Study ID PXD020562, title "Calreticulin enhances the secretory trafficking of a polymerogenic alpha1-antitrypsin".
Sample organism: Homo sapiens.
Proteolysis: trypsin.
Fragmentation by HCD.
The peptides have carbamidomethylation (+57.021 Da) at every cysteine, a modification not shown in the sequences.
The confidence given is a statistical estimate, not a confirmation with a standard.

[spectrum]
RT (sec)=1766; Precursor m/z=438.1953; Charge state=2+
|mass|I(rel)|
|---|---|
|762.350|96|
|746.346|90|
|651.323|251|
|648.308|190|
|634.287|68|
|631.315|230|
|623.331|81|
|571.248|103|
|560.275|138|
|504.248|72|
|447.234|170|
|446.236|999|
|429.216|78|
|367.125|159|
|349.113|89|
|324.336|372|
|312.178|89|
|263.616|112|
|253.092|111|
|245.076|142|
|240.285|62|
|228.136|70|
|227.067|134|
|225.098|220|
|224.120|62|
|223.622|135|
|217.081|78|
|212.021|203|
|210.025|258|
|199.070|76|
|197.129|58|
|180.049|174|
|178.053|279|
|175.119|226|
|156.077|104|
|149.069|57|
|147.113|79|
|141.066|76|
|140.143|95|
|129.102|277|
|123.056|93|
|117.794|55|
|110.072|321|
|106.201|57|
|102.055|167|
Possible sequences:
  EDANPSSR: 0.99
Monoisotopic mass: 874.3781 Da
Explained intensity: 34%
Backbone bonds with an ion: 5 of 7
Taxon: Homo sapiens
Observed mass: 874.376 Da
Stretches of unproven order: P5-S7
Labelled peaks:
102.055 → a_1
175.119 → y_1
217.081 → a_2
223.622 → y_4 2+
227.067 → b_2-H2O
245.076 → b_2
429.216 → y_4-NH3
446.236 → y_4
560.275 → y_5
631.315 → y_6
746.346 → y_7